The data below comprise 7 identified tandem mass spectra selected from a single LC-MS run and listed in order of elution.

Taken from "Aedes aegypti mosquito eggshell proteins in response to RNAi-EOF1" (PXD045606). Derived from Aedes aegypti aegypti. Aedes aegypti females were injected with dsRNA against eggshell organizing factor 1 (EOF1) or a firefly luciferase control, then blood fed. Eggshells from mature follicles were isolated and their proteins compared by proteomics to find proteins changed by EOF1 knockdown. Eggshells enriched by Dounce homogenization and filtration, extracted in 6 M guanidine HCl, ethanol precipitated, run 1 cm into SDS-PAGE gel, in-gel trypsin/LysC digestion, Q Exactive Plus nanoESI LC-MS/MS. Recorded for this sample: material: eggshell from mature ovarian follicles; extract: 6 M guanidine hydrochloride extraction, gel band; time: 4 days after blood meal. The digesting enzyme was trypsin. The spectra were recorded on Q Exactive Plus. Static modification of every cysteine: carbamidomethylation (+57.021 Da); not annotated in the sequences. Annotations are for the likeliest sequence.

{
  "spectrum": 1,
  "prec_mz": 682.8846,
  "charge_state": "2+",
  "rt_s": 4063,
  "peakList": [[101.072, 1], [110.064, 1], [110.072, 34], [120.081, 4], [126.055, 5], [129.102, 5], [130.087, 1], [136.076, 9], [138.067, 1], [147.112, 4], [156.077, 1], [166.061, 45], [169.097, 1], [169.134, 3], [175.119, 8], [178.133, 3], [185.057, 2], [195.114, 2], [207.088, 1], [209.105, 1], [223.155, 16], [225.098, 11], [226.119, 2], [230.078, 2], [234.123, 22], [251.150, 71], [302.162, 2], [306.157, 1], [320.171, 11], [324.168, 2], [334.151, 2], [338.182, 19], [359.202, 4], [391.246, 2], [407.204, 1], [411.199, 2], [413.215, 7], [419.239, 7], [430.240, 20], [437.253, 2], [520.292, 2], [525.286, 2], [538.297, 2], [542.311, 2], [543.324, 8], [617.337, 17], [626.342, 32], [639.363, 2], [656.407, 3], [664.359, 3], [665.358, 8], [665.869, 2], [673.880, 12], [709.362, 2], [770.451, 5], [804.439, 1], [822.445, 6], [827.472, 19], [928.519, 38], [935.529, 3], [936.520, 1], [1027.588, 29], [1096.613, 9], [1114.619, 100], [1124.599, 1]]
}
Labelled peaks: 110.072 = imm H; 175.119 = y1; 207.088 = int. HS-H2O; 223.155 = a2; 225.098 = int. HS; 251.150 = b2; 306.157 = int. HSV-H2O; 320.171 = b3-H2O; 324.168 = int. HSV; 338.182 = b3; 413.215 = y4-NH3; 419.239 = b4-H2O; 430.240 = y4; 437.253 = b4; 520.292 = b5-H2O; 538.297 = b5; 543.324 = y5; 617.337 = y12-H2O²⁺; 626.342 = y12²⁺; 656.407 = y6; 673.880 = parent-H2O²⁺; 709.362 = b7; 770.451 = y7; 804.439 = b8-H2O; 822.445 = b8; 827.472 = y8; 928.519 = y9; 935.529 = b9; 1027.588 = y10; 1096.613 = y11-H2O; 1114.619 = y11
Suggested sequence: IHSVTGNLLPSAR, probability 0.99

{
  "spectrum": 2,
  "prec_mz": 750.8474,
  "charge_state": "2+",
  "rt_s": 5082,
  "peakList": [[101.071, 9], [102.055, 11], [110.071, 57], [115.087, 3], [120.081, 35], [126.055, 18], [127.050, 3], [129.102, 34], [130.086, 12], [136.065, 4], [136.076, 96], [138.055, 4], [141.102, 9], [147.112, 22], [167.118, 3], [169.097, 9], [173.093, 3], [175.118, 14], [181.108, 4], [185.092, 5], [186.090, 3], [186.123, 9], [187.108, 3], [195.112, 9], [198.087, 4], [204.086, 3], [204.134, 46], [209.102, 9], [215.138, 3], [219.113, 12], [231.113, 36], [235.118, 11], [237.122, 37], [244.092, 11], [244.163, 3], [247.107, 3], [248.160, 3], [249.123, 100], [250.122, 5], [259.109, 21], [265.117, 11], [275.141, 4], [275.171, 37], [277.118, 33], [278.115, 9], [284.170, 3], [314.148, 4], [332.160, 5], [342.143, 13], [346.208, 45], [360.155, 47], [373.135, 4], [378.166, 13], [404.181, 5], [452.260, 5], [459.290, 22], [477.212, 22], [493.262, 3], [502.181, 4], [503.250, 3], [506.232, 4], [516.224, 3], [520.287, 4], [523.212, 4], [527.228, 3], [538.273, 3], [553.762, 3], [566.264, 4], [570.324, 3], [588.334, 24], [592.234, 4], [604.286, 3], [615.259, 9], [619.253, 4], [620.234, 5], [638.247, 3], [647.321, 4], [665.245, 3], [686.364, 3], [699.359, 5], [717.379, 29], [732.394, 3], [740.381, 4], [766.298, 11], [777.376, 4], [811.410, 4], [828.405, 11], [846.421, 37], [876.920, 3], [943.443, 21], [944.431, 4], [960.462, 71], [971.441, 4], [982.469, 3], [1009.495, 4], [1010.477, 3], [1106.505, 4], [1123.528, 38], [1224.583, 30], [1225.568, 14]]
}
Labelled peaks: 102.055 = a1; 120.081 = imm F; 129.102 = y1-H2O; 130.086 = y1-NH3; 136.076 = imm Y; 147.112 = y1; 186.123 = y2-H2O; 187.108 = y2-NH3; 204.134 = y2; 237.122 = int. TY-CO; 244.092 = int. NE; 247.107 = int. TY-H2O; 249.123 = a2; 259.109 = b2-H2O; 265.117 = int. TY; 275.171 = y3; 277.118 = b2; 278.115 = int. YN; 346.208 = y4; 360.155 = b3-H2O; 373.135 = int. NEE; 378.166 = b3; 459.290 = y5; 502.181 = int. NEEE; 523.212 = b4-H2O; 570.324 = y6-H2O; 588.334 = y6; 638.247 = b5-NH3; 699.359 = y7-H2O; 717.379 = y7; 766.298 = b6-H2O; 828.405 = y8-H2O; 846.421 = y8; 943.443 = y9-NH3; 960.462 = y9; 1106.505 = y10-NH3; 1123.528 = y10; 1224.583 = y11
Suggested sequence: EFTYNEEELAAGK, probability 0.99

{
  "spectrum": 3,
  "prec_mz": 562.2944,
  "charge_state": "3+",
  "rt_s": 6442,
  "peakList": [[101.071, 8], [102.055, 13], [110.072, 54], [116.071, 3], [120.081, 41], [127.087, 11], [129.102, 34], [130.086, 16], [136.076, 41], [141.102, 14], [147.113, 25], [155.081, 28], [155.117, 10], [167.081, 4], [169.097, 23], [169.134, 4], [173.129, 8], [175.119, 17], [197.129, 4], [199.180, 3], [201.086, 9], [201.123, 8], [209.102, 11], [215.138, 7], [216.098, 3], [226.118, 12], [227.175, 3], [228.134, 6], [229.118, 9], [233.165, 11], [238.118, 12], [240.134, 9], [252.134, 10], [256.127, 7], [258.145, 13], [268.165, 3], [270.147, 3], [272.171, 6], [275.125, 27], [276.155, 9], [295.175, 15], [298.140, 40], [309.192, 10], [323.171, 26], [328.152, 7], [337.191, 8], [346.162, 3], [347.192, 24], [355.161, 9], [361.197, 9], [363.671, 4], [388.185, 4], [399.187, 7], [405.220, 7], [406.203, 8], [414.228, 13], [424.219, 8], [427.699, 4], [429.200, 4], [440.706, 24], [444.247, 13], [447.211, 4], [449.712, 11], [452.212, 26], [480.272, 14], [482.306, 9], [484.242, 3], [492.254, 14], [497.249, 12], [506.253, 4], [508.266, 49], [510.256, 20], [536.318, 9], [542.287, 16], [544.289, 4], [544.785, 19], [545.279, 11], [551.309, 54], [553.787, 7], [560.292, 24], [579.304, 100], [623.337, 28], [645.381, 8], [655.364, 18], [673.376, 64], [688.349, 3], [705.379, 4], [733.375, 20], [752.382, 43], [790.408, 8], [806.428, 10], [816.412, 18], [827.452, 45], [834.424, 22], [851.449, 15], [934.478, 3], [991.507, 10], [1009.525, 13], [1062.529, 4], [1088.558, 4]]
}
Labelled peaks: 102.055 = imm E; 120.081 = imm F; 129.102 = y1-H2O; 130.086 = y1-NH3; 136.076 = imm Y; 147.113 = y1; 226.118 = int. APG; 238.118 = int. PGT-H2O; 256.127 = int. PGT; 258.145 = y2-H2O; 276.155 = y2; 347.192 = y3; 361.197 = b3; 480.272 = a4; 484.242 = int. PGTVE; 508.266 = b4; 510.256 = y4; 544.785 = y10-H2O²⁺; 545.279 = y10-NH3²⁺; 551.309 = a5; 553.787 = y10²⁺; 579.304 = b5; 623.337 = y5; 705.379 = a7; 733.375 = b7; 752.382 = y6; 806.428 = a8; 816.412 = b8-H2O; 834.424 = b8; 851.449 = y7; 934.478 = y8-H2O; 991.507 = y9-H2O; 1009.525 = y9; 1062.529 = b10; 1088.558 = y10-H2O
Suggested sequence: RFGFAPGTVELYAEK, probability 0.99

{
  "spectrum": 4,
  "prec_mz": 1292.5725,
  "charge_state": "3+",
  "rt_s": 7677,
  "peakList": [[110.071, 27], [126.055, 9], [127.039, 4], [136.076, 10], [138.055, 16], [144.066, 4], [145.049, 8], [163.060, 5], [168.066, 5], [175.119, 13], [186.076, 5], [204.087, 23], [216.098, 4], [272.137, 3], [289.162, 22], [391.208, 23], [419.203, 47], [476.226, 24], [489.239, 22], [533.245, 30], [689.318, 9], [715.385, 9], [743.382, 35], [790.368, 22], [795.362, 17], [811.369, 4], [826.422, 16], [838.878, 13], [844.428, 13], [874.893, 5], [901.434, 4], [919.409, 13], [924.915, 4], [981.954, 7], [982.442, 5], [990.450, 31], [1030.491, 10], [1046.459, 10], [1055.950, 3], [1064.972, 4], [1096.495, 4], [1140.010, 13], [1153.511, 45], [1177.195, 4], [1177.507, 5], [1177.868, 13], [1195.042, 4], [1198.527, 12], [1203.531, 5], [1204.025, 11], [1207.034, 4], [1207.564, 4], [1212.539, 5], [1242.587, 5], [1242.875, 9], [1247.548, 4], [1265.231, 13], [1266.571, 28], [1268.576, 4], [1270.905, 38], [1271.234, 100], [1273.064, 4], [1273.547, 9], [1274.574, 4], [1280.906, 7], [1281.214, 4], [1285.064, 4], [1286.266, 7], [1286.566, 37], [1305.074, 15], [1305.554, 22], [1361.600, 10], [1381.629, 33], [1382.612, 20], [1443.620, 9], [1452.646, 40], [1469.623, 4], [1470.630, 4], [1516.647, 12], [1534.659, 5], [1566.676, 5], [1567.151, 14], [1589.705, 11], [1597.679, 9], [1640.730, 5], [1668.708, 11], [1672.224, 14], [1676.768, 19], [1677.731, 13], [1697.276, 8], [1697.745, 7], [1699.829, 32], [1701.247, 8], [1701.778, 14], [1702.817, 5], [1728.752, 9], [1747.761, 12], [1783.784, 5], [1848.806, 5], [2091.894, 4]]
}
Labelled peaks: 110.071 = imm H; 136.076 = imm Y; 175.119 = y1; 216.098 = int. QS; 272.137 = y2-NH3; 289.162 = y2; 419.203 = b4-NH3; 476.226 = b5-NH3; 489.239 = y4; 533.245 = b6-NH3; 689.318 = y6; 743.382 = b8-NH3; 790.368 = y7; 795.362 = y14²⁺; 838.878 = y15²⁺; 844.428 = b9-NH3; 901.434 = b10-NH3; 919.409 = y8; 924.915 = y17²⁺; 981.954 = y18²⁺; 990.450 = y9; 1030.491 = b11-NH3; 1046.459 = y19²⁺; 1064.972 = b20²⁺; 1153.511 = y10; 1195.042 = y22-NH3²⁺; 1203.531 = y22²⁺; 1204.025 = b23-NH3²⁺; 1212.539 = b23²⁺; 1266.571 = y11; 1285.064 = y23²⁺; 1286.566 = parent-H2O³⁺; 1305.554 = b25²⁺; 1381.629 = y12; 1443.620 = b27²⁺; 1452.646 = y13; 1470.630 = b28-NH3²⁺; 1534.659 = b29-H2O²⁺; 1589.705 = y14; 1668.708 = b16-NH3; 1676.768 = y15; 1747.761 = y16; 1848.806 = y17; 2091.894 = y19
Suggested sequence: QAVHGGPITGEMEYQSVENTASHADIYAETAEAENR, probability 0.90

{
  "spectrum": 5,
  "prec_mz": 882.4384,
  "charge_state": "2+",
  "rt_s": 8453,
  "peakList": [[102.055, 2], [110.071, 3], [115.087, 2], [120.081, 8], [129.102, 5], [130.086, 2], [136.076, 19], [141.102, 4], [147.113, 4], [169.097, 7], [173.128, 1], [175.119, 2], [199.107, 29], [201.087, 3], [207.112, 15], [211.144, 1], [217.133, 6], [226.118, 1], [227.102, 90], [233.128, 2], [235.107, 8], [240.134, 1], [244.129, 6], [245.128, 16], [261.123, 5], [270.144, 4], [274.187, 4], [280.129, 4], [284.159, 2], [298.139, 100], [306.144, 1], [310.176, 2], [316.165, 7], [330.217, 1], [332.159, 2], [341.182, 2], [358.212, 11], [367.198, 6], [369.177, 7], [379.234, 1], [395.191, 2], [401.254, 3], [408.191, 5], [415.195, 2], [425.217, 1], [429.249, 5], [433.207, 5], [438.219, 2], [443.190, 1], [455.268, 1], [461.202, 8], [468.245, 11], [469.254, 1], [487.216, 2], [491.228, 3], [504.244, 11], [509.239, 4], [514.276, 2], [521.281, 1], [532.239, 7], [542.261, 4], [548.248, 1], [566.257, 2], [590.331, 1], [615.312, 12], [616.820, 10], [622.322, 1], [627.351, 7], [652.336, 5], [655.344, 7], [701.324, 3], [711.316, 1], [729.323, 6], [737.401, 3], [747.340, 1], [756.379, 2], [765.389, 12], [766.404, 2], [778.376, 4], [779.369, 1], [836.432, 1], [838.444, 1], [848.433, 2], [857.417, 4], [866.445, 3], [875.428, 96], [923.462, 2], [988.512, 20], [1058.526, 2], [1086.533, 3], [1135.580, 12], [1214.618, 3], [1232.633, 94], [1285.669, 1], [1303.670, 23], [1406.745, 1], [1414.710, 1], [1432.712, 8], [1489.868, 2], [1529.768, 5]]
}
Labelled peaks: 102.055 = imm E; 120.081 = imm F; 129.102 = y1-H2O; 130.086 = y1-NH3; 136.076 = imm Y; 141.102 = int. AP-CO; 147.113 = y1; 169.097 = int. AP; 199.107 = int. PE-CO; 201.087 = int. EA; 207.112 = a2; 211.144 = int. LP; 217.133 = int. PF-CO; 227.102 = int. PE; 233.128 = int. PY-CO; 235.107 = b2; 245.128 = int. PF; 261.123 = int. PY; 280.129 = int. APE-H2O; 298.139 = int. APE; 306.144 = int. FTG; 310.176 = y2; 316.165 = int. APF; 332.159 = b3; 358.212 = int. PFL; 367.198 = y3; 369.177 = int. APEA; 395.191 = int. PEAP; 408.191 = int. PYF; 429.249 = int. APFL; 433.207 = a4; 438.219 = y7²⁺; 443.190 = b4-H2O; 461.202 = b4; 468.245 = y4; 504.244 = a5; 509.239 = int. PYFT; 532.239 = b5; 542.261 = int. PEAPF; 566.257 = int. PYFTG; 615.312 = y5; 616.820 = y10²⁺; 652.336 = y11²⁺; 655.344 = int. PEAPFL; 729.323 = int. PYFTGY; 756.379 = y13-H2O²⁺; 765.389 = y13²⁺; 778.376 = y6; 857.417 = y7-H2O; 875.428 = y7; 988.512 = y8; 1135.580 = y9; 1214.618 = y10-H2O; 1232.633 = y10; 1285.669 = y11-H2O; 1303.670 = y11; 1414.710 = y12-H2O; 1432.712 = y12; 1529.768 = y13
Suggested sequence: YAPEAPFLPYFTGYK, probability 0.99

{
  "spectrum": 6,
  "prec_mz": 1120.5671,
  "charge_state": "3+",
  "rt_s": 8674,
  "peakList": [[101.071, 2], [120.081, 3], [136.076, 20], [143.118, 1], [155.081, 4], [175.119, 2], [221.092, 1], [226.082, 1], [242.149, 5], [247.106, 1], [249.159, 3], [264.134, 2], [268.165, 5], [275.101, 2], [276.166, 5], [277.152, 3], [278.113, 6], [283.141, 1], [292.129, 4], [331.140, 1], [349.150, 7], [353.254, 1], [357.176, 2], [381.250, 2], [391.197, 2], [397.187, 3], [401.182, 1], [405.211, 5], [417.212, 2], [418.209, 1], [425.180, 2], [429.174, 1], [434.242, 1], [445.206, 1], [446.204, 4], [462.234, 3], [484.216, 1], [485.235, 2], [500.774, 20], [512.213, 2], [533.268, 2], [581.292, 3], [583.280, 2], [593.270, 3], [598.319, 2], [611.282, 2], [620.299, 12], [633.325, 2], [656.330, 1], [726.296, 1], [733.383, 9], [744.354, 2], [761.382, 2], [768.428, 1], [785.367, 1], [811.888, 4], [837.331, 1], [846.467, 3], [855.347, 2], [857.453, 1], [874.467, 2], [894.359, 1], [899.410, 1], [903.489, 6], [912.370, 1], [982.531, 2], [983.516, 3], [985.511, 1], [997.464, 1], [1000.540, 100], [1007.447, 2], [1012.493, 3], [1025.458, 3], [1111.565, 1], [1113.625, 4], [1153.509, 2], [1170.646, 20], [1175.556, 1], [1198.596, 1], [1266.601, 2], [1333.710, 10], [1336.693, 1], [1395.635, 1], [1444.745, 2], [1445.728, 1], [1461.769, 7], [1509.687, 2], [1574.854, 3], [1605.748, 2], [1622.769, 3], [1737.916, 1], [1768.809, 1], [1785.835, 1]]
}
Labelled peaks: 101.071 = imm Q; 120.081 = imm F; 136.076 = imm Y; 155.081 = int. PG; 175.119 = y1; 221.092 = int. GY; 242.149 = int. IQ; 249.159 = int. LY-CO; 264.134 = int. QY-CO; 268.165 = int. GIP; 276.166 = y2; 277.152 = int. LY; 278.113 = b3; 292.129 = int. QY; 349.150 = int. QYG; 357.176 = int. LEN; 381.250 = int. IPGL; 391.197 = int. NLY; 397.187 = a4; 405.211 = y3; 425.180 = b4; 462.234 = int. IQYG; 484.216 = a5; 485.235 = int. QLEN; 500.774 = y9²⁺; 512.213 = b5; 533.268 = y4; 593.270 = b6-H2O; 611.282 = b6; 620.299 = y5; 733.383 = y6; 846.467 = y7; 855.347 = b8; 894.359 = b9-H2O; 903.489 = y8; 912.370 = b9; 982.531 = y9-H2O; 983.516 = y9-NH3; 997.464 = a10; 1000.540 = y9; 1007.447 = b10-H2O; 1025.458 = b10; 1113.625 = y10; 1153.509 = b11; 1170.646 = y11; 1266.601 = b12; 1333.710 = y12; 1395.635 = b13; 1444.745 = y13-NH3; 1461.769 = y13; 1509.687 = b14; 1574.854 = y14; 1605.748 = b15-NH3; 1622.769 = b15; 1737.916 = y15; 1768.809 = b16-NH3; 1785.835 = b16
Suggested sequence: GGYFSVDEGIQLENLYIQYGIPGLLSQETR, probability 0.99

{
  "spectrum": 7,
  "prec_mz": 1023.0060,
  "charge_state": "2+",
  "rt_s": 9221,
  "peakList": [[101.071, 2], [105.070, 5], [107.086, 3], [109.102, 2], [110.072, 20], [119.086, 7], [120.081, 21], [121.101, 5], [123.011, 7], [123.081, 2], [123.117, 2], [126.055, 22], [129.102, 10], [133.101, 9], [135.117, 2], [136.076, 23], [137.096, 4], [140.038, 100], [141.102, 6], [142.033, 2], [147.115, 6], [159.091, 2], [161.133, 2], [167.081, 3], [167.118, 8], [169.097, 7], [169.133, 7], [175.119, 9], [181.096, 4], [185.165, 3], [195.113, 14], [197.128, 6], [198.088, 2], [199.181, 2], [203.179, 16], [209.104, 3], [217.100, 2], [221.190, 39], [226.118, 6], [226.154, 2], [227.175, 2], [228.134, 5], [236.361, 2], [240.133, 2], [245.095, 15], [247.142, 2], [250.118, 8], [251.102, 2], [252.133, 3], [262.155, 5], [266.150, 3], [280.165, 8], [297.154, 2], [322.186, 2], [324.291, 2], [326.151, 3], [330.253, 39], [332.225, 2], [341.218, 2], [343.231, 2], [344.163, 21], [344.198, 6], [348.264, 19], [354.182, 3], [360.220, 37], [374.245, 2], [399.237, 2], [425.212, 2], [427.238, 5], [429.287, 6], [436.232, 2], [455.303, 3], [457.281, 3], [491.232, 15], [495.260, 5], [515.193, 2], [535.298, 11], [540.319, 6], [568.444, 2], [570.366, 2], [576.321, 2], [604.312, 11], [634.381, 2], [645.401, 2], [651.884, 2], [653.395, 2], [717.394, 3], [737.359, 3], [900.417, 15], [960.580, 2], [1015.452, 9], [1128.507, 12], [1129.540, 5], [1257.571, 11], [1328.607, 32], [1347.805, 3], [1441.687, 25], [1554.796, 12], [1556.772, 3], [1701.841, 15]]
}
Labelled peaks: 120.081 = imm F; 136.076 = imm Y; 175.119 = y1; 181.096 = b2-CH4SO; 217.100 = a2; 245.095 = b2; 280.165 = b3-CH4SO; 322.186 = y2; 326.151 = b3-H2O; 344.163 = b3; 344.198 = int. PVF; 374.245 = int. FLI; 436.232 = y3; 457.281 = int. PVFL; 491.232 = b4; 535.298 = y4; 540.319 = b5-CH4SO; 570.366 = int. PVFLI; 576.321 = a5; 604.312 = b5; 717.394 = b6; 737.359 = y6; 900.417 = y7; 1015.452 = y8; 1257.571 = y10; 1328.607 = y11; 1441.687 = y12; 1701.841 = y14
Suggested sequence: M[Oxidation]PVFLIAELDYSDVNFR, probability 0.99